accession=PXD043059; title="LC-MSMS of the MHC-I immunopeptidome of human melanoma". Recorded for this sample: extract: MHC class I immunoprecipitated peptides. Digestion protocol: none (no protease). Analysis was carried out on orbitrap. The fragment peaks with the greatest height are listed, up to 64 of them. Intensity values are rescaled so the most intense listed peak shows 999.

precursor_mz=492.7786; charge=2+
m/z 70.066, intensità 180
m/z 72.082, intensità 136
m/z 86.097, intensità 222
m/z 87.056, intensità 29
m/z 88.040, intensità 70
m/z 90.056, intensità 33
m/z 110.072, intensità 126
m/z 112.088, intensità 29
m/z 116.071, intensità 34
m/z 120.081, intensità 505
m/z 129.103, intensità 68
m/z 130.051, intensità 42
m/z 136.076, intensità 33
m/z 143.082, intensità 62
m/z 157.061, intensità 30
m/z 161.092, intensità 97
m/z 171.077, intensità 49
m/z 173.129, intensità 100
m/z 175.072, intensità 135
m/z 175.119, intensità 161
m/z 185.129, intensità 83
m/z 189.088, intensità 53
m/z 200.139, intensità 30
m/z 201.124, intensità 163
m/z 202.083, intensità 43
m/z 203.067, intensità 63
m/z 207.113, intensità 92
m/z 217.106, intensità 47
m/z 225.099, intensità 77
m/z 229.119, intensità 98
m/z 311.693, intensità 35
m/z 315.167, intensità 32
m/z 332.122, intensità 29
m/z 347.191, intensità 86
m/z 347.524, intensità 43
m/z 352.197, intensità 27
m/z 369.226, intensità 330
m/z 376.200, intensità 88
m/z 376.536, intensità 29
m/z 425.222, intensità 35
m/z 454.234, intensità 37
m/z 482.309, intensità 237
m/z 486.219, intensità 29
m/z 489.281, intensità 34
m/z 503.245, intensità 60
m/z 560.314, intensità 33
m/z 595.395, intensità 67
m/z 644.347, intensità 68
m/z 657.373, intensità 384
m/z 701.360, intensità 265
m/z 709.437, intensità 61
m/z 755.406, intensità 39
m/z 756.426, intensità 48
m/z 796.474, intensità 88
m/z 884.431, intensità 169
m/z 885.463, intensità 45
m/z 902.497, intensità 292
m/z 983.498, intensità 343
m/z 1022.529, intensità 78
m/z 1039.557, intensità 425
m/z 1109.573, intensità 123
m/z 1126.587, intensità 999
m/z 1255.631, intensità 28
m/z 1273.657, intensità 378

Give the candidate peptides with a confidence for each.
STSNIIPPR (99%)

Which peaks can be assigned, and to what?
imm(P) (70.066); imm(L/I) (86.097); imm(N) (87.056); imm(R-NH3) (112.088); a2 (161.092); b2-H2O (171.077); y1 (175.119); b2 (189.088); internal SNI (315.167); y3-NH3 (352.197); y3 (369.226); y4 (482.309); b5-NH3 (486.219); b5 (503.245); y5 (595.395); y6 (709.437); y7 (796.474)
Looks chimeric with: DSFSHNNPVRFR [z=3] - b2 (203.067); y7 (902.497); y8 (1039.557); y9 (1126.587); y10 (1273.657)